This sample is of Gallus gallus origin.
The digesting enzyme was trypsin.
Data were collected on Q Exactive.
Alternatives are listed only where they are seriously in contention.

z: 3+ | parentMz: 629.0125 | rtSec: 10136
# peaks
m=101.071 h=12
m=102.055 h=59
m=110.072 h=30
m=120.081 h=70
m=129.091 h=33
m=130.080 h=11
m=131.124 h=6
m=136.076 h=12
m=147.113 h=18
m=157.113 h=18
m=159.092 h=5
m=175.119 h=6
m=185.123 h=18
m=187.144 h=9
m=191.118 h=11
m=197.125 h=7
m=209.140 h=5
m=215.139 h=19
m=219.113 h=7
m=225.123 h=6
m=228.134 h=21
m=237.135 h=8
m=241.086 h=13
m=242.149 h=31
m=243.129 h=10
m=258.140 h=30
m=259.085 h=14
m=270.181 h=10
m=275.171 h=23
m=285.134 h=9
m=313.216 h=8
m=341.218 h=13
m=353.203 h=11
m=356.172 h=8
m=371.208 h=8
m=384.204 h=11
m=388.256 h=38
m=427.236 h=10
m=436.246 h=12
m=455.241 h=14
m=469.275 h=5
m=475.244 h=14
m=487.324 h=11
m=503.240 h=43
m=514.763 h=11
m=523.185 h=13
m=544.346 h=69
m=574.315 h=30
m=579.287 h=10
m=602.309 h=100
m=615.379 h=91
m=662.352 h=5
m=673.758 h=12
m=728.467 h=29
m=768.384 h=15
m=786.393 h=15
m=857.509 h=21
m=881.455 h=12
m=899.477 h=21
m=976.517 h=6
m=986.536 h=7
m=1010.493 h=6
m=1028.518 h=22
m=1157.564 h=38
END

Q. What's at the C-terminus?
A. K, that is, lysine.

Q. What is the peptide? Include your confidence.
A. FAFHVPSLEELAGVLQK (confidence 99%)

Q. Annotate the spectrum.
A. imm Q = 101.07 | imm E = 102.06 | imm H = 110.07 | imm F = 120.08 | y1 = 147.11 | a2 = 191.12 | int. HV-CO = 209.14 | b2 = 219.11 | int. AGV = 228.13 | int. HV = 237.14 | int. LQ = 242.15 | int. GVL = 270.18 | y2 = 275.17 | int. FH = 285.13 | int. VLQ = 341.22 | int. AFH = 356.17 | int. FHV = 384.20 | y3 = 388.26 | int. AFHV = 455.24 | a4 = 475.24 | y4 = 487.32 | b4 = 503.24 | b9++ = 514.76 | y5 = 544.35 | a5 = 574.32 | b10++ = 579.29 | b5 = 602.31 | y6 = 615.38 | y7 = 728.47 | b7-H2O = 768.38 | b7 = 786.39 | y8 = 857.51 | b8 = 899.48 | b9 = 1028.52 | b10 = 1157.56

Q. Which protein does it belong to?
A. C11orf54 homolog (C11orf54, A0A8V0Y7M7), residues 7 to 23.